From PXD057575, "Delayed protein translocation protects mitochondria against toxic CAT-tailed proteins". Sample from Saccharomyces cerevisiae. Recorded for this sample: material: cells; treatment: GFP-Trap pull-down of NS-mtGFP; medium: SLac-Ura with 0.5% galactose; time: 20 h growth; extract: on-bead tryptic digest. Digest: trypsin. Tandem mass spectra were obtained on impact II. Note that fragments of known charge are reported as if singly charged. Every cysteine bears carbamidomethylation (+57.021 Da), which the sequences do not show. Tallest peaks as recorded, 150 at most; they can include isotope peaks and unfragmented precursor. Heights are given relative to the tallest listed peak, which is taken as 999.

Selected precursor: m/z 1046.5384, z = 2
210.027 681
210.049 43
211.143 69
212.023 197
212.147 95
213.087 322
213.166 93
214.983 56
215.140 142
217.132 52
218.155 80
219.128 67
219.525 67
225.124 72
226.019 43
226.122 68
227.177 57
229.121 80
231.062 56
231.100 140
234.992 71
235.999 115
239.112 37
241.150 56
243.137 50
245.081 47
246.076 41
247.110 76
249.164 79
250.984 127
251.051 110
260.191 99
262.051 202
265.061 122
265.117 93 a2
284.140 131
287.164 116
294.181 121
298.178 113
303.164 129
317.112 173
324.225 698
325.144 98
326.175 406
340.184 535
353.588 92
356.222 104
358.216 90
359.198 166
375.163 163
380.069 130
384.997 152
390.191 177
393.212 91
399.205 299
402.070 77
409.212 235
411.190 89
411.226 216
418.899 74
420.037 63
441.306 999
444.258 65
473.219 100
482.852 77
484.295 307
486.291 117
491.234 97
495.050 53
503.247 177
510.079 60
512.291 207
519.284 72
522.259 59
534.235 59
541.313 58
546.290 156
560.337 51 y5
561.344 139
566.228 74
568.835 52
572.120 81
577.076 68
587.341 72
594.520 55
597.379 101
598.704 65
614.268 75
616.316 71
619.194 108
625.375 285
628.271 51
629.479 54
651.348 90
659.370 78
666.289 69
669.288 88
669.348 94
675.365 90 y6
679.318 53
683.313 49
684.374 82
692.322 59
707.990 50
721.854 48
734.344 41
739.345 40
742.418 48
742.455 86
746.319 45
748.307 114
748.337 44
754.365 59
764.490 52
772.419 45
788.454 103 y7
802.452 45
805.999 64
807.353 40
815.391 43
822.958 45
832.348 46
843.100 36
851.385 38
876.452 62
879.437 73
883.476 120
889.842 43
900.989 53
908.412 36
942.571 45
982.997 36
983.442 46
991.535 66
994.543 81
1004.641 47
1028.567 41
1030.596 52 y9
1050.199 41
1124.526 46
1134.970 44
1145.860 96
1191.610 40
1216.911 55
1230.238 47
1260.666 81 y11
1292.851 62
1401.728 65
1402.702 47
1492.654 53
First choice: EYPDLTLETELIDNSVLK [tentative, 60%]
Neutral mass: 2091.062 Da